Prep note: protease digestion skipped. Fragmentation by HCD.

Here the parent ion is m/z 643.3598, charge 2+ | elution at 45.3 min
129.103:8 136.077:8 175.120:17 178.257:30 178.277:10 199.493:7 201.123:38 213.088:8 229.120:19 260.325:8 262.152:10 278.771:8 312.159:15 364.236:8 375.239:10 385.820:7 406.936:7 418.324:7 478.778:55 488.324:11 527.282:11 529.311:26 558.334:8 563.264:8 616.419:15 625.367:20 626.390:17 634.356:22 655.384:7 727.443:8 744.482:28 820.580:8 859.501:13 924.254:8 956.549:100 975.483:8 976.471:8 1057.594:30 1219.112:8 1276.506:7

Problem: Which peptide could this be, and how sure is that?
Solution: EVTPDQKLLSR - 99%

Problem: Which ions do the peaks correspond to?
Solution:
956.549	y8
478.778	y8^2+
201.123	a2
1057.594	y9
744.482	y6
529.311	y9^2+
634.356	prec-H2O^2+
229.120	b2
175.120	y1
312.159	b3-H2O
616.419	y5
859.501	y7
488.324	y4
262.152	y2
375.239	y3
213.088	int(PD)
364.236	y6-NH3^2+
727.443	y6-NH3

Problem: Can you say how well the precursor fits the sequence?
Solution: The m/z should be 643.3592 in theory, so the error is +1.0 ppm.

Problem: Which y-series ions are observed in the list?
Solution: y1, y2, y3, y4, y5, y6, y7, y8 and y9.

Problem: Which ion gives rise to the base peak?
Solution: That peak, m/z 956.549, is y8: the last 8 residues (PDQKLLSR), charge 1+.

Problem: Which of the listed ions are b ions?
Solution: b2.